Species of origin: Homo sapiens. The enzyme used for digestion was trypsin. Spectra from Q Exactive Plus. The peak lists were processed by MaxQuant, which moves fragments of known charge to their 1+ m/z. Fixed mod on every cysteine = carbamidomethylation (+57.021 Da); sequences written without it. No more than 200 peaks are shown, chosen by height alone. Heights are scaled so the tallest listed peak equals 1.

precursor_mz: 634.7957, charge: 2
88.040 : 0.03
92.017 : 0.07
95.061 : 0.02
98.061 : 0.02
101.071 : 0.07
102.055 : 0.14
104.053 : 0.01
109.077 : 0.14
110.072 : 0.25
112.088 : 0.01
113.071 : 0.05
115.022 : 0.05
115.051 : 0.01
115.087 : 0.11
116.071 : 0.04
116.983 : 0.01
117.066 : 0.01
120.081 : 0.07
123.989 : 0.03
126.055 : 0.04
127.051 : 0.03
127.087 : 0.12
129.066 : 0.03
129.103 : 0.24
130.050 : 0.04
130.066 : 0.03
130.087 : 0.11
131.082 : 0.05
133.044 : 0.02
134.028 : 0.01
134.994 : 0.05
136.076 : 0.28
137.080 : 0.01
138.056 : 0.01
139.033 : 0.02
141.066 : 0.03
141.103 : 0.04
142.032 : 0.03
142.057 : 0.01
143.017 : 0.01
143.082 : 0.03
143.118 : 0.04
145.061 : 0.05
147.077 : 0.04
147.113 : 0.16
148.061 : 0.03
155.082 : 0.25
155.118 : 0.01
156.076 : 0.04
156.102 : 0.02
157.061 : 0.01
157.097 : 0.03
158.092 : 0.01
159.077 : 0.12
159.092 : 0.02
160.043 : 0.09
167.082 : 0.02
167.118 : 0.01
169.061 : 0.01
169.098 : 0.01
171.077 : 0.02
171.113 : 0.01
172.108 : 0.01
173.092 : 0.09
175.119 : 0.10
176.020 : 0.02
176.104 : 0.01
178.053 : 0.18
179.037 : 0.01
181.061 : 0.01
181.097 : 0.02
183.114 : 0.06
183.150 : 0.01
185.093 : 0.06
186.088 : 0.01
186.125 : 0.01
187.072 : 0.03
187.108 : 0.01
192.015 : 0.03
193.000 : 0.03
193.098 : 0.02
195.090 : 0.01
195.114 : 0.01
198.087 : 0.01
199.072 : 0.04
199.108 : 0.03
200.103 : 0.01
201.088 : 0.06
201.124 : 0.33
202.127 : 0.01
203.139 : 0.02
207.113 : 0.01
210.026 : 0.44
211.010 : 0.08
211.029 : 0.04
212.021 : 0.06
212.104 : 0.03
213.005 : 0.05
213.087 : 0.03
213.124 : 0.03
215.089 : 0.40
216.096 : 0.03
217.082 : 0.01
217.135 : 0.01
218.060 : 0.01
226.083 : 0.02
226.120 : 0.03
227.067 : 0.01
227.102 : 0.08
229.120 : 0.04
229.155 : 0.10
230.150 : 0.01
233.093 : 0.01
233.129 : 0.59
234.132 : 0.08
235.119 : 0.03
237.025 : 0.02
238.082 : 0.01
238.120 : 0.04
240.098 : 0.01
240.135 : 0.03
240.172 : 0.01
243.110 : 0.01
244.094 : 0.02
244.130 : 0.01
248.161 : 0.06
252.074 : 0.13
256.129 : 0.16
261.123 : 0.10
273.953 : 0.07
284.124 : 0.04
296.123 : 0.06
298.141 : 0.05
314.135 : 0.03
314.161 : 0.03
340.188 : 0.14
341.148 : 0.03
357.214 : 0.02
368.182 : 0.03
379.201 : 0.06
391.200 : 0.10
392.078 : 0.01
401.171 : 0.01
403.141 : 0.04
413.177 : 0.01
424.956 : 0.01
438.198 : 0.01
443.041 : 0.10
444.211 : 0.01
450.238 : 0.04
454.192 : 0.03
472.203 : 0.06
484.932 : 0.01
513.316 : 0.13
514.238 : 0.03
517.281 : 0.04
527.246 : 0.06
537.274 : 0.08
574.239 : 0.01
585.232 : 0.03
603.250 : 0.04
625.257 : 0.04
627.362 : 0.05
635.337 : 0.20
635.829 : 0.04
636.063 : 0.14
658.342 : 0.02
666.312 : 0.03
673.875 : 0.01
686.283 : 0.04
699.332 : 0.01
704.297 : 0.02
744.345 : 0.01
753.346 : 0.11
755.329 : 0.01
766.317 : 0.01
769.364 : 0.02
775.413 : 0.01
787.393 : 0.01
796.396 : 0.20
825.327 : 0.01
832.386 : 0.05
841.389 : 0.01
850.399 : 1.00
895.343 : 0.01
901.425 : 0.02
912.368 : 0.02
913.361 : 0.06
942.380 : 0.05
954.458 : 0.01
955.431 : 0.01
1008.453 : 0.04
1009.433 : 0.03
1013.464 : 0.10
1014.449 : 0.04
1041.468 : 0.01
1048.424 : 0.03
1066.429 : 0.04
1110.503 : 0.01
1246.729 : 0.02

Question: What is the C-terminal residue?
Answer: Lysine (K).

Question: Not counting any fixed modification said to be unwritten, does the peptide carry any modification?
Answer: No, there is none to report.

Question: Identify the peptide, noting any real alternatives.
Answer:
1) TGPYPSESAMTK [almost certain, 99%]

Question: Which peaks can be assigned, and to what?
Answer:
E immonium: 102.055
M immonium: 104.053
y1-H2O: 129.103
y1-NH3: 130.087
a2: 131.082
Y immonium: 136.076
Y immonium 13C: 137.080
b2-H2O: 141.066
y1: 147.113
b2: 159.077
y2-H2O: 230.150
b3-H2O: 238.120
y2: 248.161
b3: 256.129
PSE-H2O internal: 296.123
PSE internal: 314.135
y3: 379.201
y4: 450.238
PSESA internal: 472.203
y5: 537.274
PSESAM internal: 603.250
y6: 666.312
y7: 753.346
y8-H2O: 832.386
y8: 850.399
y9: 1013.464

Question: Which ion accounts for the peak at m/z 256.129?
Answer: The ion observed at m/z 256.129 is b3. It represents the first 3 residues (TGP), charge 1+.

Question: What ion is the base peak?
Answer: The peak at m/z 850.399 is y8: the last 8 residues (PSESAMTK), charge 1+.

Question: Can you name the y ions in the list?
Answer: y1, y2, y3, y4, y5, y6, y7, y8 and y9.

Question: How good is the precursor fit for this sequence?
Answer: Against the calculated m/z of 634.7950, the error is +1.1 ppm.